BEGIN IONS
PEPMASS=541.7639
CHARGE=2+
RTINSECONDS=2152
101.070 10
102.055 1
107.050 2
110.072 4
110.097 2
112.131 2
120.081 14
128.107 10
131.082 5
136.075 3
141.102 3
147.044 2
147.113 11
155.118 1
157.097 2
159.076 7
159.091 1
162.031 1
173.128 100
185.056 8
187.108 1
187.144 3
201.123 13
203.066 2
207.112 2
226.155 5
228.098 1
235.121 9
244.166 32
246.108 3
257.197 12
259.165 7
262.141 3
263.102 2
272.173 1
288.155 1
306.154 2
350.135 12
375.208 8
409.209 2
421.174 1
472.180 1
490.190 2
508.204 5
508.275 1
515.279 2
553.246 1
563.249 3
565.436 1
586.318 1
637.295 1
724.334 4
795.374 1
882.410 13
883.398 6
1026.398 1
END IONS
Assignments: 147.113: y1; 244.166: y2; 375.208: y3; 637.295: y5; 724.334: y6; 795.374: y7; 882.410: y8; 201.123: b2; 288.155: b3; 226.155: y2-H2O; 173.128: a2; 131.082: internal SA-CO; 159.076: internal SA; 187.108: internal VS; 228.098: internal SAS-H2O; 246.108: internal SAS; 263.102: internal FD; 350.135: internal SFD; 421.174: internal ASFD; 120.081: immonium F
Rank 1: TVSASFDMPK
How sure: 99%
Alternative assignments: none in contention
Precursor error: +1.7 ppm | From protein: Uncharacterized protein (TPE_0668, S6A840) | Protein positions: 436-445 | Order not shown by the fragments: T1-V2, F6-D7

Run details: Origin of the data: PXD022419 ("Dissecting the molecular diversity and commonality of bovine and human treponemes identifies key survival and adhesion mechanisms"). Recorded for this sample: organism: Treponema pedis; material: cell pellet. Enzyme used for proteolysis: trypsin. MS used: Q Exactive.